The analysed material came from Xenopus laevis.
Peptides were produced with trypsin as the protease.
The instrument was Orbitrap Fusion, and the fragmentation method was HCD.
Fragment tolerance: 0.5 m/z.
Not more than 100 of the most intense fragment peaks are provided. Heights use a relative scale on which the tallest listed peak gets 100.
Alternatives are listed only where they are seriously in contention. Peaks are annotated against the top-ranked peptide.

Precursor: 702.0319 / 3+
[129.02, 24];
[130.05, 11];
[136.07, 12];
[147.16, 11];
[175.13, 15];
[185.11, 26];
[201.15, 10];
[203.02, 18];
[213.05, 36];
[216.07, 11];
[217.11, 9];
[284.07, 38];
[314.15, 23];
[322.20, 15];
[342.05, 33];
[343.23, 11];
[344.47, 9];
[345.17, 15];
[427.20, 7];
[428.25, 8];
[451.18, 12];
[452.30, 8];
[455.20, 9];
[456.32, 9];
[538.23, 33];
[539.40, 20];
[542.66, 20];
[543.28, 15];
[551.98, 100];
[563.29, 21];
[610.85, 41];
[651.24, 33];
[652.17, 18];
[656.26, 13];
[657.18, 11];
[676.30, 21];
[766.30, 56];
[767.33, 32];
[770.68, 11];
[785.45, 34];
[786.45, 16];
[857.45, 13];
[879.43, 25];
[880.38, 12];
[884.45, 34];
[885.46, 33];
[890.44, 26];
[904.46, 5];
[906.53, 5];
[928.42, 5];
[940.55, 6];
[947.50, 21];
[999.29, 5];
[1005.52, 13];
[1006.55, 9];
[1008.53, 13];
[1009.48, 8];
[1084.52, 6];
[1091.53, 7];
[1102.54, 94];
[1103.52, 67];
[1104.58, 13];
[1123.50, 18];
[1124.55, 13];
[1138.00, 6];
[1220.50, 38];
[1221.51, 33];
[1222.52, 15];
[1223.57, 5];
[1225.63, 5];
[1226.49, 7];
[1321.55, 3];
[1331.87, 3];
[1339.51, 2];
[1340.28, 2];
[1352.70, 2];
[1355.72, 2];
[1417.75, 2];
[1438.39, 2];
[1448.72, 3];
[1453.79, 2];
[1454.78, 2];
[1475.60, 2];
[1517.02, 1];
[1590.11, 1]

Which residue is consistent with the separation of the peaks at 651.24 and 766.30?
The spacing comes out at 115.06. That corresponds to aspartate (D), residue mass 115.03.

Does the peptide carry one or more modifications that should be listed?
No, none.

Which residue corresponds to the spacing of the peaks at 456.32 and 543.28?
The match is serine (S): gap 86.96, residue mass 87.03.

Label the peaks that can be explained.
{"175.13": "y_1", "322.20": "y_2", "451.18": "y_3", "538.23": "y_4", "651.24": "y_5", "766.30": "y_6", "879.43": "y_7", "1008.53": "y_8", "1123.50": "y_9", "1220.50": "y_10", "610.85": "y_10^2", "1448.72": "y_12", "456.32": "b_4", "543.28": "b_5", "656.26": "b_6", "785.45": "b_7", "884.45": "b_8", "1225.63": "b_11", "1453.79": "b_13", "1321.55": "b_12-NH3", "428.25": "a_4", "652.17": "y_5 M+1", "767.33": "y_6 M+1", "786.45": "b_7 M+1", "880.38": "y_7 M+1", "1009.48": "y_8 M+1", "1124.55": "y_9 M+1", "1221.51": "y_10 M+1", "1454.78": "b_13 M+1"}

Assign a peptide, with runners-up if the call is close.
KLDVSIEVPDELDLSEFR
ID confidence: 0.99

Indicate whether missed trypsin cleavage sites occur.
Yes: after K1 (1 in all).

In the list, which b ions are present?
b4, b5, b6, b7, b8, b11 and b13.

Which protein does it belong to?
Ubiquitin carboxyl-terminal hydrolase (usp5.S, A0A8J0T4P2), residues 584 to 601; it is shared, with other genes numbering 1.